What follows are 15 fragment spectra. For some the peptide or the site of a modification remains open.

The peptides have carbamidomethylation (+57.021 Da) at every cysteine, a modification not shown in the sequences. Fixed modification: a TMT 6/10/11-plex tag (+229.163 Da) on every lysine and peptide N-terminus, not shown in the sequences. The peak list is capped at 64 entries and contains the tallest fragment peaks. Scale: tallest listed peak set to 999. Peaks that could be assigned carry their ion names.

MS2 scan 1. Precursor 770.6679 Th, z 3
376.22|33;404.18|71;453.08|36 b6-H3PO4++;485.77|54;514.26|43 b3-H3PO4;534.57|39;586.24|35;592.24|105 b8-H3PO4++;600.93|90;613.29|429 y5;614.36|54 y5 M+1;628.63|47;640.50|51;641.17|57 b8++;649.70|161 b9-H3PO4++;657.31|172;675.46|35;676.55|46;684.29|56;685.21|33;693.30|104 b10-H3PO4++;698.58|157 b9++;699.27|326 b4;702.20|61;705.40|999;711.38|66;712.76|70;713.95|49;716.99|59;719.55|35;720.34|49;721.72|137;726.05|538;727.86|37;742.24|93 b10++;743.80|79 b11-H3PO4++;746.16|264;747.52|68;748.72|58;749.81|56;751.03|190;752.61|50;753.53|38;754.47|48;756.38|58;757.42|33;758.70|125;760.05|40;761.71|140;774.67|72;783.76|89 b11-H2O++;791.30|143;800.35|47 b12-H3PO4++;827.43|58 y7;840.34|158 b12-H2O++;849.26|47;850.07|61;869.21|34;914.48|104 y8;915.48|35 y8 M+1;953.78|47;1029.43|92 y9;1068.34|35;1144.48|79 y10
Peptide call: S[Phospho]QSSHS[Phospho]YDDSTLPLIDR (prob. 0.40); or SQS[Phospho]SHS[Phospho]YDDSTLPLIDR (prob. 0.30); or SQSS[Phospho]HS[Phospho]YDDSTLPLIDR (prob. 0.15)
Observed mass: 2308.982 Da

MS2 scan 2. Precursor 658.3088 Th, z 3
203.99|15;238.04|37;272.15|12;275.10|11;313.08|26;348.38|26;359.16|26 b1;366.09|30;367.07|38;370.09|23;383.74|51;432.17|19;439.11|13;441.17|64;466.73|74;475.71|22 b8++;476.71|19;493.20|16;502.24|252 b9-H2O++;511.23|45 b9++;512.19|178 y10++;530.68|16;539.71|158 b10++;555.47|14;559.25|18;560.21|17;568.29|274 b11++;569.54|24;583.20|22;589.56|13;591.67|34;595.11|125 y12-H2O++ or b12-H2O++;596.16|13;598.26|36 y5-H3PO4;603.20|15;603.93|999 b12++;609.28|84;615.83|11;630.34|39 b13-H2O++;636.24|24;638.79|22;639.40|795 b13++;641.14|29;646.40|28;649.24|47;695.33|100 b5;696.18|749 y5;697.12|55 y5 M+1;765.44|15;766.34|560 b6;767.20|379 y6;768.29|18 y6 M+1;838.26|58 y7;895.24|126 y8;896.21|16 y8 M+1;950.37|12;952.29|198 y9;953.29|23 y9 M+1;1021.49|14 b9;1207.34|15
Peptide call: EPPAAAPSAGGAAPCS[Phospho]PR (prob. 0.99)
Molecular formula: C77[13C]4H131N23[15N]O29PS | Precursor error: -1.6 ppm | Matched intensity: 85% | Backbone bonds with an ion: 9 of 17 | Observed mass: 1971.905 Da

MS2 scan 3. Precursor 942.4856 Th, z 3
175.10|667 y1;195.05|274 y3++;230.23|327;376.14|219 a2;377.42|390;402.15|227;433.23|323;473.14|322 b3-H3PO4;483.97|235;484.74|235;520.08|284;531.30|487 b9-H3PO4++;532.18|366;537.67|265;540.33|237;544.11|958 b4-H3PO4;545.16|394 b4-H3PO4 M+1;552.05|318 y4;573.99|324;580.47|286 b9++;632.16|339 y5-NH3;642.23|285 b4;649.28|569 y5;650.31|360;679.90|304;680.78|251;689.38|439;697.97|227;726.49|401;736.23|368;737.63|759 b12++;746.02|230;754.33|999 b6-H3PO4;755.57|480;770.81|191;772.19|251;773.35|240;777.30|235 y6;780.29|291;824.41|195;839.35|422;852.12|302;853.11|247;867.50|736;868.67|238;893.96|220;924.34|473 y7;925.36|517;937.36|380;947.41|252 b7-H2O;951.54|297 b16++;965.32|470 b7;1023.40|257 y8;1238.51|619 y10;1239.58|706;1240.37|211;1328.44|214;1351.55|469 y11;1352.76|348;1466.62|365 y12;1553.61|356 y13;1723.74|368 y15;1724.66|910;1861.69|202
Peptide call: SSS[Phospho]APLIHGLSDLSQVFQPYTLR (prob. 0.40); or S[Phospho]SSAPLIHGLSDLSQVFQPYTLR (prob. 0.35); or SS[Phospho]SAPLIHGLSDLSQVFQPYTLR (prob. 0.25)
Observed mass: 2824.435 Da

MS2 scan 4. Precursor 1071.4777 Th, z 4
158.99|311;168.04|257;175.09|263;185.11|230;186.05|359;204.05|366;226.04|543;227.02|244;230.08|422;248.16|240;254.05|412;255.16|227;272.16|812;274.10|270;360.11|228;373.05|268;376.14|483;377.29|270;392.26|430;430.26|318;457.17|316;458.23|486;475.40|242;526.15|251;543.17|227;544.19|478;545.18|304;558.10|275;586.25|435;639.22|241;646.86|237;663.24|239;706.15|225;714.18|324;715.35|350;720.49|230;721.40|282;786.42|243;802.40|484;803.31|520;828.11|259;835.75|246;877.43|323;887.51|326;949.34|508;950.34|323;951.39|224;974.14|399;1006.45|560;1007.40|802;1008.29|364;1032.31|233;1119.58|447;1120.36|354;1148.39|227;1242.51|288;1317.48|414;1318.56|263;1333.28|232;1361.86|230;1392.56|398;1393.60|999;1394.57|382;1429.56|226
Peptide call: unidentified
Observed mass: 4281.882 Da

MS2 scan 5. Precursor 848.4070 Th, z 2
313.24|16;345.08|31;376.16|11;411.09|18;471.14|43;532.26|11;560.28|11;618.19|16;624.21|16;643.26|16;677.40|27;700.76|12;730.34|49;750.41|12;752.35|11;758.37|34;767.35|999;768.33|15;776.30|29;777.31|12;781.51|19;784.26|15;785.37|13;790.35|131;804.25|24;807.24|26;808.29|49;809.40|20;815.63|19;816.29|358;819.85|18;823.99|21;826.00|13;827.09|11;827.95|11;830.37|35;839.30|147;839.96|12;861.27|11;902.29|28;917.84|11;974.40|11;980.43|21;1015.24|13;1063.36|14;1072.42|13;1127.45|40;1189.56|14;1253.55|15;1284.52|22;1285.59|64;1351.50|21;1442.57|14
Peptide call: no confident match
Observed mass: 1694.799 Da

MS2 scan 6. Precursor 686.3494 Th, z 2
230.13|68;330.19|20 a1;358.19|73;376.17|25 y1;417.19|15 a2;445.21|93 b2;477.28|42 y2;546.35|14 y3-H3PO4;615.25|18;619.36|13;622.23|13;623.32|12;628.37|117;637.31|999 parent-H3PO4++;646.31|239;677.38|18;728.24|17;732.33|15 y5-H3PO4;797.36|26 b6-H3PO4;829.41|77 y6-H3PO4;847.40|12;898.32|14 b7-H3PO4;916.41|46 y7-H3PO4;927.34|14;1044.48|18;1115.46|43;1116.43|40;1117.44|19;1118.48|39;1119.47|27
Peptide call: QSPGES[Phospho]TK (prob. 0.95)
Molecular formula: C49[13C]8H97N12[15N]2O22P | Precursor error: -0.4 ppm | Matched intensity: 63% | Backbone bonds with an ion: 3 of 7 | Observed mass: 1370.684 Da

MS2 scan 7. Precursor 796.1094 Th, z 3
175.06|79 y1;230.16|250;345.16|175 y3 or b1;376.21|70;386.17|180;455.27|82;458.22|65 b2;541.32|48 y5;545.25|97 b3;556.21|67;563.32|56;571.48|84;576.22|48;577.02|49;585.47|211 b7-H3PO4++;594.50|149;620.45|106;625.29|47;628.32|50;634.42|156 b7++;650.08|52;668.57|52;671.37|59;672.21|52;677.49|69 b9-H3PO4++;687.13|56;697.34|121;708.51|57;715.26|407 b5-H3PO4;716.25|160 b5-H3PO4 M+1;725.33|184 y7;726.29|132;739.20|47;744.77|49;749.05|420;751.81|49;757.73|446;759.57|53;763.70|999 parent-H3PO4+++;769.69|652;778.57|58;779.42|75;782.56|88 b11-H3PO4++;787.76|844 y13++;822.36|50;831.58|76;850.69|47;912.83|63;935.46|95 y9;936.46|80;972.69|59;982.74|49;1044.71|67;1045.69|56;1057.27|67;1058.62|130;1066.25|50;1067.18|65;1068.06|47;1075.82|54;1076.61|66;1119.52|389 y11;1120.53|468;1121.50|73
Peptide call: DLSTS[Phospho]PKPSPIPSPVLGR (prob. 0.75); or DLS[Phospho]TSPKPSPIPSPVLGR (prob. 0.15); or DLST[Phospho]SPKPSPIPSPVLGR (prob. 0.05)
Observed mass: 2385.306 Da

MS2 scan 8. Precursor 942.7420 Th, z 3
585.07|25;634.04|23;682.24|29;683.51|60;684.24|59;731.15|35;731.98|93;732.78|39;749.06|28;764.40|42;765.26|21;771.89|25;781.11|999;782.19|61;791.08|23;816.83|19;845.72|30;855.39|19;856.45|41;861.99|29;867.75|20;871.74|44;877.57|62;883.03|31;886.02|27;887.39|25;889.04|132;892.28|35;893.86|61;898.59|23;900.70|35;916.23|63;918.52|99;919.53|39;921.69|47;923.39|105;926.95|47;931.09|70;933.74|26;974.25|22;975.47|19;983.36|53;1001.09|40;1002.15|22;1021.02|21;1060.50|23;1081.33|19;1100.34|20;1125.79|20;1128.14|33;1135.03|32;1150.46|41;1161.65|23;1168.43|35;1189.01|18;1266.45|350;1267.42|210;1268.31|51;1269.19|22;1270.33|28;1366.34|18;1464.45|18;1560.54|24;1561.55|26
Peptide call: not identified
Observed mass: 2825.204 Da

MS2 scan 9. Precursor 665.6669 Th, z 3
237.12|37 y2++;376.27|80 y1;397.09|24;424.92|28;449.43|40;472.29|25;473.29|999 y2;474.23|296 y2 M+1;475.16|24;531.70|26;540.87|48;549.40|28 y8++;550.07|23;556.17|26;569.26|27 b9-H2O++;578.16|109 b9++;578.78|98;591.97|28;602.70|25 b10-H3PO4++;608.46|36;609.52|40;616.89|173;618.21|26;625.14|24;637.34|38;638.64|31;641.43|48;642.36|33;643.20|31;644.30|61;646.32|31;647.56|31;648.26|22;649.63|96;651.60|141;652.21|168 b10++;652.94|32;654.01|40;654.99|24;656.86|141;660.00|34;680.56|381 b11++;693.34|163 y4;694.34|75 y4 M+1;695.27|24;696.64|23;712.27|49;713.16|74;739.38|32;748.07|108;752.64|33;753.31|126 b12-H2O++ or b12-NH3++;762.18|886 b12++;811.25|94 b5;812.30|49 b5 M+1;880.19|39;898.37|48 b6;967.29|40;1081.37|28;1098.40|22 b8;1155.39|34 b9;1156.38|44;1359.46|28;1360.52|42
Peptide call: GS[Phospho]LDESSLGFGYPK (prob. 0.90); or GSLDES[Phospho]SLGFGYPK (prob. 0.10)
Molecular formula: C81[13C]8H138N17[15N]2O30P | Precursor error: -0.8 ppm | Matched intensity: 64% | Backbone bonds with an ion: 8 of 13 | Observed mass: 1993.979 Da

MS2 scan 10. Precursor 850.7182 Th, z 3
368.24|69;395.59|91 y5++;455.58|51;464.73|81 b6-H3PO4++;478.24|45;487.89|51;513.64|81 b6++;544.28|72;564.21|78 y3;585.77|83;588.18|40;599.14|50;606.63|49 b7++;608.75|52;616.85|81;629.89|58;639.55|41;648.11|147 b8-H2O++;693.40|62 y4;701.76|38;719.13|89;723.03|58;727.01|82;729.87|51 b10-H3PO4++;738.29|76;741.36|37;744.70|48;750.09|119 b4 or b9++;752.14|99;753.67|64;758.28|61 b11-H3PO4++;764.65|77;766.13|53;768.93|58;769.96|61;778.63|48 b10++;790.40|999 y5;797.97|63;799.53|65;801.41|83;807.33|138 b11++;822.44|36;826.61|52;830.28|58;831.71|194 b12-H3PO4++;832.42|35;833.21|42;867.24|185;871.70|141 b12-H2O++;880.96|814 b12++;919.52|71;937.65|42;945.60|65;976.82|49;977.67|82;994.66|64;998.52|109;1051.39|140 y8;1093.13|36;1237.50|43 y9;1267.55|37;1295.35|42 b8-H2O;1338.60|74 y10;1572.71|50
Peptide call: S[Phospho]ESHM[Oxidation]EWTWGGFPESTK (prob. 0.55); or SES[Phospho]HM[Oxidation]EWTWGGFPESTK (prob. 0.40)
Observed mass: 2549.133 Da

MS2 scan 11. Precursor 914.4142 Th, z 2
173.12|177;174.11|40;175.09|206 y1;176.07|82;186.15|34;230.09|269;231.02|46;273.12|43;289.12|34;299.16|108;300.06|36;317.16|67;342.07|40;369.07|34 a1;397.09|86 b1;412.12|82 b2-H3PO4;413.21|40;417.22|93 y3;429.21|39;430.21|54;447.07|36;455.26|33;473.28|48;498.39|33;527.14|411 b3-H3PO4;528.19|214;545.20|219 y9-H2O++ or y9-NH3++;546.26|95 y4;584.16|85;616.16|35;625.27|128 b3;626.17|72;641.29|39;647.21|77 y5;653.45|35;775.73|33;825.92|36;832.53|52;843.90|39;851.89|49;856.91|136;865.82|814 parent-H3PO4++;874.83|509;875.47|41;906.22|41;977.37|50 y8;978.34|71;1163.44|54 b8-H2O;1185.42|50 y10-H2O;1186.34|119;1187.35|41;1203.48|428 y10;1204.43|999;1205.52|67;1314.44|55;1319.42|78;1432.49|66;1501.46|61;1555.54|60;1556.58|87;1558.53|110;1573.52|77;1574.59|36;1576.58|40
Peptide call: S[Phospho]LDPENSETELER (prob. 0.90); or SLDPENS[Phospho]ETELER (prob. 0.10)
Molecular formula: C69[13C]4H120N18[15N]O33P | Precursor error: +0.0 ppm | Matched intensity: 38% | Backbone bonds with an ion: 7 of 12 | Observed mass: 1826.814 Da

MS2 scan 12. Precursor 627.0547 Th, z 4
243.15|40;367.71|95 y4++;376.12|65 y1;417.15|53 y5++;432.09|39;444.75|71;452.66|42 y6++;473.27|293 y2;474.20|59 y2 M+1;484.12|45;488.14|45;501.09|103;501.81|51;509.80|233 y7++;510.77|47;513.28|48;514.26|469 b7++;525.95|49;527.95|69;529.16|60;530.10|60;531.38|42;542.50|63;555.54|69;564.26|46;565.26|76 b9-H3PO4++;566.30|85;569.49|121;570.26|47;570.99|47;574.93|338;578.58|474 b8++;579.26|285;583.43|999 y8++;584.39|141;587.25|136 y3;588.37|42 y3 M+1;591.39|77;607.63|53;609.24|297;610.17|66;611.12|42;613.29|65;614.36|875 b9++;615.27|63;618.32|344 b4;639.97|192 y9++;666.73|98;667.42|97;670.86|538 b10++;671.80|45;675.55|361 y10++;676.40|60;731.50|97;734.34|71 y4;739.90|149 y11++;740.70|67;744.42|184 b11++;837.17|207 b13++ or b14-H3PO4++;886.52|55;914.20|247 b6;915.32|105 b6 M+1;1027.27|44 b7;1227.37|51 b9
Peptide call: GDSET[Phospho]DLEALFNAVM[Oxidation]NPK (prob. 0.80); or GDS[Phospho]ETDLEALFNAVM[Oxidation]NPK (prob. 0.20)
Observed mass: 2504.190 Da

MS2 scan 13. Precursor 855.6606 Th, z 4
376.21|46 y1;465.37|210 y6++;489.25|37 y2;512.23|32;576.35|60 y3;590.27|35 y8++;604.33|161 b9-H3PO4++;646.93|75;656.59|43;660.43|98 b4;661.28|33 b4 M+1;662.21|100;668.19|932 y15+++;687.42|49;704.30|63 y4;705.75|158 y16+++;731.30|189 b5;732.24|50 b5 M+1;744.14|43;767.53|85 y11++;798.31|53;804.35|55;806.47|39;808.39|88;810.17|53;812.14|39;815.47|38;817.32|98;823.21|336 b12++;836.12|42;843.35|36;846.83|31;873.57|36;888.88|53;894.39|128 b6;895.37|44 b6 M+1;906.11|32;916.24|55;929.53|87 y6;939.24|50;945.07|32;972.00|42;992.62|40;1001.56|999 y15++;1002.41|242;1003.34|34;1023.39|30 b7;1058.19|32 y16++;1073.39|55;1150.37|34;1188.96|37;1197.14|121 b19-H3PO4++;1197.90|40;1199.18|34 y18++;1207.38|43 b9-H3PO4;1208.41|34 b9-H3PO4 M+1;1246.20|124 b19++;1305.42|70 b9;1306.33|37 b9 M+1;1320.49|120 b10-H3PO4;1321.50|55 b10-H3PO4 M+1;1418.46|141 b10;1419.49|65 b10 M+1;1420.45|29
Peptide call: ETEAAYES[Phospho]DIPEELCGHHLPQQSLK (prob. 0.99)
Molecular formula: C139[13C]8H230N35[15N]2O52PS | Precursor error: -0.7 ppm | Matched intensity: 73% | Backbone bonds with an ion: 14 of 24 | Observed mass: 3418.613 Da

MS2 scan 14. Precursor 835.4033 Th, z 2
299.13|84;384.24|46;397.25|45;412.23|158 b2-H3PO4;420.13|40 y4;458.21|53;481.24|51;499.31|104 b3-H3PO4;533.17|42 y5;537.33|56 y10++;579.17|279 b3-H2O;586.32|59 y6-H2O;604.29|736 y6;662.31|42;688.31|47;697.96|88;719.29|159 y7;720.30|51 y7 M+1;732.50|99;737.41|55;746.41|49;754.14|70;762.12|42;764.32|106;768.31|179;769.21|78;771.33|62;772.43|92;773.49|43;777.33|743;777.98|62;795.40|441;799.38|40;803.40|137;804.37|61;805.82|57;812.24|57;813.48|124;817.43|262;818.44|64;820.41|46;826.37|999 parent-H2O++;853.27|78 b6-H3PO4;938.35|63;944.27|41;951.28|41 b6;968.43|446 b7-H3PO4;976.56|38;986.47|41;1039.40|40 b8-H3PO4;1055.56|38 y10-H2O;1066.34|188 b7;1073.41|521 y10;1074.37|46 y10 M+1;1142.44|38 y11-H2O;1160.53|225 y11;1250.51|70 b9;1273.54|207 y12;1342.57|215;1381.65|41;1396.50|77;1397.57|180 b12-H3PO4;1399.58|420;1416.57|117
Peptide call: S[Phospho]LSPQEDALTGSR (prob. 0.99)
Molecular formula: C63[13C]4H114N18[15N]O28P | Precursor error: -0.1 ppm | Matched intensity: 52% | Backbone bonds with an ion: 7 of 12 | Observed mass: 1668.792 Da

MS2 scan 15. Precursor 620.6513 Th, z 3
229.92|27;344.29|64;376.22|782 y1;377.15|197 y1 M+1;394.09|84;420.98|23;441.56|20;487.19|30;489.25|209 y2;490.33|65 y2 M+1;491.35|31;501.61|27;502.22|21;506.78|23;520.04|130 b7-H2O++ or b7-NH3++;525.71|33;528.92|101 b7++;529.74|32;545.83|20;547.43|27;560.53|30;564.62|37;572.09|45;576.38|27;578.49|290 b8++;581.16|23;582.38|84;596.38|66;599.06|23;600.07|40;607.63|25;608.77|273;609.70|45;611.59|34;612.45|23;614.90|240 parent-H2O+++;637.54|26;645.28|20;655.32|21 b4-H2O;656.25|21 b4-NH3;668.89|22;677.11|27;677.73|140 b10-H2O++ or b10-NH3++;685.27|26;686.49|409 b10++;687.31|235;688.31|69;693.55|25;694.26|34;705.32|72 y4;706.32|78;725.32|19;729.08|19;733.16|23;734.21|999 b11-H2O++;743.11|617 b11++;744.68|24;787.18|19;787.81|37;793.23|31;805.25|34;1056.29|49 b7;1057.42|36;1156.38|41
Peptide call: QDSLS[Phospho]SEVDTLK (prob. 0.50); or QDSLSS[Phospho]EVDTLK (prob. 0.40); or QDS[Phospho]LSSEVDTLK (prob. 0.05)
Observed mass: 1858.932 Da

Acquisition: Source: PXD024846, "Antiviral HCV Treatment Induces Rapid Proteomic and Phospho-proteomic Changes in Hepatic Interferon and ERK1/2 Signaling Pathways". The sample analysed here came from Homo sapiens. The instrument used was Orbitrap Fusion. Fragment masses are of low resolution, good to about 0.5 m/z.